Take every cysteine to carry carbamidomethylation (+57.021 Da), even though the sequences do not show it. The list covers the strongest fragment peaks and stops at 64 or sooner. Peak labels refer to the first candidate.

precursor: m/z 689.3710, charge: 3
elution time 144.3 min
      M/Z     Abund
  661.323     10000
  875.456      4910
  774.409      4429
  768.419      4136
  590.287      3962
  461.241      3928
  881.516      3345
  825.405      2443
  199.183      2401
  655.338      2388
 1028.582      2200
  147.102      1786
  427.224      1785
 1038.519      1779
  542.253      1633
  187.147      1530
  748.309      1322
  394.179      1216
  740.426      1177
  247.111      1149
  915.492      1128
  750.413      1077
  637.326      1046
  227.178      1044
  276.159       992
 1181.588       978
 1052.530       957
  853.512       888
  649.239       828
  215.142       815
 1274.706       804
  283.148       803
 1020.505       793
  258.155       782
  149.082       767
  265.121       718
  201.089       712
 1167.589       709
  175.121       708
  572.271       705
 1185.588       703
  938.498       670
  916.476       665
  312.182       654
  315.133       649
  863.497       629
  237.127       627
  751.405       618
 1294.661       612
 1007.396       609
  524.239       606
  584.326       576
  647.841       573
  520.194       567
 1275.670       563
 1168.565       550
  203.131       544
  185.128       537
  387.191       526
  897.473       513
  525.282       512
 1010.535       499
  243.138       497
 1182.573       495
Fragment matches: y2 +EK at 276.159, y4 +GQ at 461.241, y5 +E at 590.287, y6 +A at 661.323, y7 +I at 774.409, y8 +T at 875.456, y9 +Y at 1038.519, y10 +F at 1185.588, b6 at 655.338, b7 +L at 768.419, b8 +L at 881.516, b9 +F at 1028.582, y3-17 at 387.191, y5-18 at 572.271, y9-18 at 1020.505, y10-18 at 1167.589, y10-17 at 1168.565, b6-18 at 637.326, b7-18 at 750.413, b8-18 at 863.497, a7 at 740.426, a8 at 853.512, internal TI-28 at 187.147, internal LL-28 at 199.183, internal AE at 201.089, internal TI at 215.142, internal LL at 227.178, internal YT-28 at 237.127, internal LE at 243.138, internal YT-18 at 247.111, internal YT at 265.121, internal EGQ at 315.133, internal PSLE at 427.224, internal PSLED at 542.253
Best match: LPSLEDLLFYTIAEGQEK (99%)
Theoretical neutral mass: 2065.0619 Da; Precursor error: +14.1 ppm; Bond coverage: 10 of 17; Peptide ends: one end was not made by the enzyme

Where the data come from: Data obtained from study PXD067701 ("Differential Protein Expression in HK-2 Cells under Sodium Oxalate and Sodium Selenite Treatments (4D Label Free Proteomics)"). This one is from Homo sapiens. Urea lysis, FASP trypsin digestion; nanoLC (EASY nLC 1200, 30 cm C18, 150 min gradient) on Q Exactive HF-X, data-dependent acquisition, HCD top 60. The protein sample was treated with trypsin for digestion. MS2 fragmentation method: HCD.